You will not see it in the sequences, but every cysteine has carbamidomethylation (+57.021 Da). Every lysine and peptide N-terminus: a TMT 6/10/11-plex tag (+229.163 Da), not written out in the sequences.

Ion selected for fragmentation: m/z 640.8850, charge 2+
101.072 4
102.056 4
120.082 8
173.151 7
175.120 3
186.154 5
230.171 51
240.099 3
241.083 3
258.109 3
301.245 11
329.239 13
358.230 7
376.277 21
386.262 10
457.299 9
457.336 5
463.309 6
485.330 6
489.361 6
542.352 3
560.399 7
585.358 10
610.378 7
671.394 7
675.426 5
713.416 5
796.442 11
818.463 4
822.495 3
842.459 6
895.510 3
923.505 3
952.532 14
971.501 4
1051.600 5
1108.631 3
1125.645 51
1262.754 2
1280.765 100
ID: VGVGEFSK
Certainty: 99%
PTMs: only the fixed ones | Monoisotopic mass: 1279.7542 Da | Precursor mass error: +1.0 ppm | Share of listed intensity explained: 65% | Backbone bonds with an ion: 7 of 7 | Source protein: Insulinase family protein (H16_A0364, Q0KEQ6) | Location: 141-148 | Organism: Cupriavidus necator | Order taken from the database: none
Matched peaks: 102.056 -> E immonium, 120.082 -> F immonium, 230.171 -> tag ion, 301.245 -> a1, 329.239 -> b1, 376.277 -> y1, 386.262 -> b2, 457.336 -> a3, 463.309 -> y2, 485.330 -> b3, 542.352 -> b4, 610.378 -> y3, 671.394 -> b5, 796.442 -> y5, 818.463 -> b6, 895.510 -> y6, 952.532 -> y7, 1280.765 -> parent

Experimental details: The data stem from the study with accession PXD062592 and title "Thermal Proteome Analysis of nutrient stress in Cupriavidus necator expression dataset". The sample derives from Cupriavidus necator H16. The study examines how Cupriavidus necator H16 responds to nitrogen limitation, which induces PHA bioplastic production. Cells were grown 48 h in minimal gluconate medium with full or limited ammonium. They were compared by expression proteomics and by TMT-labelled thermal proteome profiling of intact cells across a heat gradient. Cells lysed in urea or heated over a 30–100 °C gradient then lysed; tryptic digestion, TMT-10plex labelling for thermal profiling; nano-LC C18, 300 min gradient; Q Exactive positive mode, top-12 DDA HCD; MaxQuant search. Sample conditions: strain: H16; material: cells. Proteins were subjected to digestion with trypsin. The measurements were made on Q Exactive. Peaks come from MaxQuant's processed lists, in which most multiply charged fragments are given as 1+.